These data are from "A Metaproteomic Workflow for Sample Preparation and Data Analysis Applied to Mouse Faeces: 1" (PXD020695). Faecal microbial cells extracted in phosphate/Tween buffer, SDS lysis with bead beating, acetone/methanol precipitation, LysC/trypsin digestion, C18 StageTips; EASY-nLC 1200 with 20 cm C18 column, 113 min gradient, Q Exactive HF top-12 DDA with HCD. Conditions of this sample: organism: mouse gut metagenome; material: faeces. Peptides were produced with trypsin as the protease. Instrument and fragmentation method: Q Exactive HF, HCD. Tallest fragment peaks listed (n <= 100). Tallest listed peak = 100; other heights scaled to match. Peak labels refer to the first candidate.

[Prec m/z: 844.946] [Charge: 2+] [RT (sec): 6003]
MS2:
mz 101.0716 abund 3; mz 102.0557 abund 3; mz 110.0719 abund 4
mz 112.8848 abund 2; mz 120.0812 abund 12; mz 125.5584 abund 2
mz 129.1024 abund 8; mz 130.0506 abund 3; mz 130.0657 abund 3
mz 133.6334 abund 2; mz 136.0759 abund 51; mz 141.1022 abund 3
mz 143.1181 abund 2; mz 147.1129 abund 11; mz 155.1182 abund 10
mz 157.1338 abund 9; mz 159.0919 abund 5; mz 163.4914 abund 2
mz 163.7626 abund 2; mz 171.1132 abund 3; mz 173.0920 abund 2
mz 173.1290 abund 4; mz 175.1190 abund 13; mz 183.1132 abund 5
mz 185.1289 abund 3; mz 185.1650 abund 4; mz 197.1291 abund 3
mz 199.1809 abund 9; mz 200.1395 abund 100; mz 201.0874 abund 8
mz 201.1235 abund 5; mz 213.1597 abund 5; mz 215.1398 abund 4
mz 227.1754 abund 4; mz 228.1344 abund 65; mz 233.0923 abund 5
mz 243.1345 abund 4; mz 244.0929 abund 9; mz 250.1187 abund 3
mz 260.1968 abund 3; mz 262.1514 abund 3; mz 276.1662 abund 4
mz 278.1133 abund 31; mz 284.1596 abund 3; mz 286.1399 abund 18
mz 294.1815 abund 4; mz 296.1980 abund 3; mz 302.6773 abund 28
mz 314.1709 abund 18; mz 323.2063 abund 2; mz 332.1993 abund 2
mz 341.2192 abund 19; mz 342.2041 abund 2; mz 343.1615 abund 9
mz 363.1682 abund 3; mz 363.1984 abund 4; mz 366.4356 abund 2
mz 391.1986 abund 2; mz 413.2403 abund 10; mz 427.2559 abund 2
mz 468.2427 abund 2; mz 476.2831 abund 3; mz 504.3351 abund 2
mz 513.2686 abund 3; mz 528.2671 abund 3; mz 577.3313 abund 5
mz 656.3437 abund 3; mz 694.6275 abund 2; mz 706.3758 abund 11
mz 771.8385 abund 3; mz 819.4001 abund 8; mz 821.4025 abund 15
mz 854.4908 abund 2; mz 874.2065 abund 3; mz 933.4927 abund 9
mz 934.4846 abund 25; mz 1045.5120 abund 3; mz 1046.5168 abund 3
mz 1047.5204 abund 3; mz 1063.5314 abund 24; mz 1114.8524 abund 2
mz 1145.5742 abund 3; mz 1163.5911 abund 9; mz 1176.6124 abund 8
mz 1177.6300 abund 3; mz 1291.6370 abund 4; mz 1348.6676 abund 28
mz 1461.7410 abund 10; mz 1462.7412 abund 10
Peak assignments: 175.1190: y1 +R, 262.1514: y2 +S, 363.1984: y3 +T, 476.2831: y4 +L, 577.3313: y5 +T, 706.3758: y6 +E, 821.4025: y7 +D, 934.4846: y8 +L, 1063.5314: y9 +E, 1176.6124: y10 +L, 1291.6370: y11 +D, 1348.6676: y12 +G, 1461.7410: y13 +I, 228.1344: b2 +NI, 341.2192: b3 +I, 513.2686: b5 +GD, 1045.5120: y9-H2O, 323.2063: b3-H2O, 200.1395: a2, 143.1181: internal-IG-CO, 171.1132: internal-IG, 197.1291: internal-TL-H2O, 199.1809: internal-II-CO, 215.1398: internal-TL, 227.1754: internal-II, 243.1345: internal-LE, 286.1399: internal-IGD, 102.0557: imm. E, 1046.5168: y9-H2O iso1, 1047.5204: y9-H2O iso2, 1462.7412: y13 iso1
Proposed peptides:
1. NIIGDLELDETLTSR 0.90
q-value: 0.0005
Order not shown by the fragments: N1-I2